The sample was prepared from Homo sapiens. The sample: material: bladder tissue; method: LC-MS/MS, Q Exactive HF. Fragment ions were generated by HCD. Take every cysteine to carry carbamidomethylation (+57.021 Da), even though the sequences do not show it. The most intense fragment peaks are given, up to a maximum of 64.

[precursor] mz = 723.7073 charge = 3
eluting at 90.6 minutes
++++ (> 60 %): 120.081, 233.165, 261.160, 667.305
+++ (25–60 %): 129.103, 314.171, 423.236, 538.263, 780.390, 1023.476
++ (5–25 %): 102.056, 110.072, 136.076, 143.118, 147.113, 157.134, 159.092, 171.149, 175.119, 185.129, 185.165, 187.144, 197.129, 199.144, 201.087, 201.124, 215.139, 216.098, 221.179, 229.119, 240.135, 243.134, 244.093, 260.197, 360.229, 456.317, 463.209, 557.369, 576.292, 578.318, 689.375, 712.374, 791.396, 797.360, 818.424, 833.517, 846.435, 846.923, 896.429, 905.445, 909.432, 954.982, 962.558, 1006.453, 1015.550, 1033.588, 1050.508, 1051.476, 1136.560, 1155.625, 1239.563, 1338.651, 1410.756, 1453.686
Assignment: FLVVEKDTTINEIEDTFR
Match confidence: 99%
PTMs: none; Molecular formula: C97H153N23O33; Protein match: V-type proton ATPase subunit F (ATP6V1F, Q16864); Position in protein: 36-53; Species: Homo sapiens; Observed mass: 2168.100 Da; Residues the ladder does not order: F1-L2, V4-E5, T16-F17
Fragment matches: a2 233.165, imm F 120.081, b2 261.160, y5 667.305, y8 1023.476, y6 780.390, y3 423.236, y4 538.263, y1 175.119, b3 360.229, y7 909.432, int(TI) 215.139, int(EI) 243.134, int(VE-CO) 201.124, y16²⁺ 954.982, imm E 102.056, int(NE) 244.093, b9-H2O 1015.550, y9 1136.560, int(VE) 229.119, y13²⁺ 791.396, int(VV-CO) 171.149, int(TI-H2O) 197.129, y15²⁺ 905.445, int(TI-CO) 187.144, y12 1453.686, int(VV) 199.144, y8-NH3 1006.453, y11 1338.651, int(NE-CO) 216.098